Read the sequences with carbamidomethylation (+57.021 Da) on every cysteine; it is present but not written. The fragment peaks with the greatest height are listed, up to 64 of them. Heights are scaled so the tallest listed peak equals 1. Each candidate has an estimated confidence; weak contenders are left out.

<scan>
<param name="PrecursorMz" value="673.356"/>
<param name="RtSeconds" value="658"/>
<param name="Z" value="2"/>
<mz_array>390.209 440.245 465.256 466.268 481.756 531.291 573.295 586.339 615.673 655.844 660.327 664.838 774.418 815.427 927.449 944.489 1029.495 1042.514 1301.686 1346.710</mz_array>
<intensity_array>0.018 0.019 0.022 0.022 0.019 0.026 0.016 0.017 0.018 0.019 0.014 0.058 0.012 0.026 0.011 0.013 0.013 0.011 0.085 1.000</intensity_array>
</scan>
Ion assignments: y4+ (531.291), y5+ +E (660.327), y7++ +RL (465.256), b5+ (573.295), b7+ +LE (815.427), b8-NH3+ (927.449), p-NH3++ (664.838)
Best hit: TVSERLEEQVR, 0.90
PTMs: none; Elemental formula: C55H96N18O21; Share of listed intensity explained: 12%; Backbone bonds with an ion: 4 of 10; Measured neutral mass: 1344.697 Da; Order not shown by the fragments: T1-E4, E8-R11

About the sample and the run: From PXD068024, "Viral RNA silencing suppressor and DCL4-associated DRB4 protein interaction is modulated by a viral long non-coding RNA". The sample was sourced from Nicotiana benthamiana. The study searches for host protein partners of the beet necrotic yellow vein virus silencing suppressor p14 in Nicotiana benthamiana leaves. Partners were captured by anti-Flag immunoprecipitation of transiently expressed Flag-p14 (against untagged p14) and by TurboID proximity labelling of TurboID-EYFP-p14 (against TurboID-EYFP), three biological replicates per construct, followed by LC-MS/MS. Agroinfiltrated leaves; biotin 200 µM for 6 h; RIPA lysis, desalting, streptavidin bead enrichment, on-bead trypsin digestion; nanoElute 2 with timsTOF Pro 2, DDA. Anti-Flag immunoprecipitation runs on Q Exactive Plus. Experimental condition: material: leaf; treatment: TurboID-EYFP-p14 (bait); extract: streptavidin enrichment of biotinylated proteins; dose: 200 µM biotin; time: 40 h post-infiltration plus 6 h biotin; method: timsTOF Pro 2, DDA. The digestion used trypsin.